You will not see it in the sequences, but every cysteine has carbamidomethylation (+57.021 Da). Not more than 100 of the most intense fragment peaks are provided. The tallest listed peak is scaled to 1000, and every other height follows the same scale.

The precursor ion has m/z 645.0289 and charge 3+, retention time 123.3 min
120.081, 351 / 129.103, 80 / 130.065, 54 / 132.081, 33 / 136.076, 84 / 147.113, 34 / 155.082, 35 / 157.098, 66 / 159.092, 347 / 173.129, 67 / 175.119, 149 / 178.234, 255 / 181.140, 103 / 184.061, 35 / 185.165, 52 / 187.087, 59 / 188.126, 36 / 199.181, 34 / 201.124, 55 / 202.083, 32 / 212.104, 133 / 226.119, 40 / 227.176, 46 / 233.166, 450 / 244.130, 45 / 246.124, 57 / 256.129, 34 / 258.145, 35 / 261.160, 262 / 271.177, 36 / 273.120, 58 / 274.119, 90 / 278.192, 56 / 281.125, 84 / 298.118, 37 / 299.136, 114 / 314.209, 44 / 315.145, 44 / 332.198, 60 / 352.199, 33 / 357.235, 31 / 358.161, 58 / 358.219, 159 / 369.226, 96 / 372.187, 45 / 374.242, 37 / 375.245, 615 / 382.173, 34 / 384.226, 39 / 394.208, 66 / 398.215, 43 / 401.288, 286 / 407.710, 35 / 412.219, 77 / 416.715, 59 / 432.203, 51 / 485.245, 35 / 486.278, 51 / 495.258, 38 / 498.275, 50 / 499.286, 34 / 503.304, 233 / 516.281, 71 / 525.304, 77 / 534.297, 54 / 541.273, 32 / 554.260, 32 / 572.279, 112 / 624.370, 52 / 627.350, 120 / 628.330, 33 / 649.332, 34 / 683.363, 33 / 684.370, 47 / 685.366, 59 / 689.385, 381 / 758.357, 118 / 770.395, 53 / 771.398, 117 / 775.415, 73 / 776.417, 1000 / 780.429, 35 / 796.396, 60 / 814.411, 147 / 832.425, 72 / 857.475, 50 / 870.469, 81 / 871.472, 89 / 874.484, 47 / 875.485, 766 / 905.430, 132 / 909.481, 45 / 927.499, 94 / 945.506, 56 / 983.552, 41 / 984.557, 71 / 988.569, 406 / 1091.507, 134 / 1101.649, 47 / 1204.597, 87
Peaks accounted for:
m/z 181.140: y1
m/z 278.192: y2
m/z 375.245: y3
m/z 188.126: y3^2+
m/z 503.304: y4
m/z 689.385: y5
m/z 776.417: y6
m/z 875.485: y7
m/z 988.569: y8
m/z 1101.649: y9
m/z 261.160: b2
m/z 332.198: b3
m/z 534.297: b5
m/z 832.425: b8
m/z 945.506: b9
m/z 357.235: y3-H2O
m/z 358.219: y3-NH3
m/z 486.278: y4-NH3
m/z 857.475: y7-H2O
m/z 516.281: b5-H2O
m/z 814.411: b8-H2O
m/z 927.499: b9-H2O
m/z 233.166: a2
m/z 173.129: int. SL-CO
m/z 199.181: int. LL-CO
m/z 201.124: int. SL
m/z 202.083: int. NS
m/z 212.104: int. PN
m/z 226.119: int. QP
m/z 227.176: int. LL
m/z 246.124: int. SW-CO
m/z 274.119: int. SW
m/z 281.125: int. PNS-H2O
m/z 299.136: int. PNS
m/z 314.209: int. SLL
m/z 315.145: int. WQ
m/z 412.219: int. PNSL
m/z 525.304: int. PNSLL
m/z 624.370: int. PNSLLV
m/z 120.081: imm(F)
m/z 159.092: imm(W)
Proposed sequence: FLATTPNSLLVSWQPPR[+6.0201]
Assignment confidence: 99%
Other contenders: nothing close
PTMs: a heavy SILAC label on R17
Chemical formula: C84[13C]6H139N23O24
Error: +4.3 ppm
Matched intensity: 64%
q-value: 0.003
Organism: Homo sapiens
Neutral mass: 1932.065 Da

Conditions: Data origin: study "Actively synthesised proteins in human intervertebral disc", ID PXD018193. Sample origin: Homo sapiens. Sample conditions: material: annulus fibrosus; clinical group: adolescent idiopathic scoliosis (young, non-degenerated); treatment: ex vivo explant culture with heavy arginine and lysine in hypoxia (1% oxygen); time: 7 days; medium: arginine- and lysine-free alpha-MEM with 10% dialysed FBS, Arg6 and Lys4. The digesting enzyme was trypsin. Acquisition details: instrument Orbitrap Fusion Lumos, fragmentation HCD.